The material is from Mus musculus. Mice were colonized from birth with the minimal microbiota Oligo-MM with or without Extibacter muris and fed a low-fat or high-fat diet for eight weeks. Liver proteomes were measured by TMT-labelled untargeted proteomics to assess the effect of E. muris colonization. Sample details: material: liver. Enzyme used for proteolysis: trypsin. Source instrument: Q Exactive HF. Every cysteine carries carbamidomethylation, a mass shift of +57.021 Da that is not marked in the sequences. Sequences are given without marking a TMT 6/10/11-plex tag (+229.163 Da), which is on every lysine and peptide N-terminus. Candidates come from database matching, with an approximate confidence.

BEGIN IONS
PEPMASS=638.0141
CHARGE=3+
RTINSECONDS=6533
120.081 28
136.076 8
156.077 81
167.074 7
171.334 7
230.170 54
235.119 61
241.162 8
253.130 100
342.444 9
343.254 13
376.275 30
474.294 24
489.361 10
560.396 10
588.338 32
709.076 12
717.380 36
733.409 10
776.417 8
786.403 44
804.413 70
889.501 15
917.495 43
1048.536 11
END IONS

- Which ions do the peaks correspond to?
  y1 (156.077) | y2 (253.130) | b1 (343.254) | b2 (474.294) | b3 (588.338) | b4 (717.380) | b5 (804.413) | b6 (917.495) | b7 (1048.536) | y2-18 (235.119) | b5-18 (786.403) | a5 (776.417) | a6 (889.501) | intact tag (230.170)

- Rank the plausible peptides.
  1. LMNESLMLVTALNPH 0.99

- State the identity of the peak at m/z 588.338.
  That peak, m/z 588.338, is b3: the first 3 residues (LMN), charge 1+.

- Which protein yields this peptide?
  Fumarate hydratase, mitochondrial (Fh, P97807), residues 445 to 459; number of other genes with the same peptide: 1.

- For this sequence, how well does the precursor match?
  Compared with the calculated m/z (638.0126), the error amounts to +2.3 ppm.

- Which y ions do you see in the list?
  y1 and y2.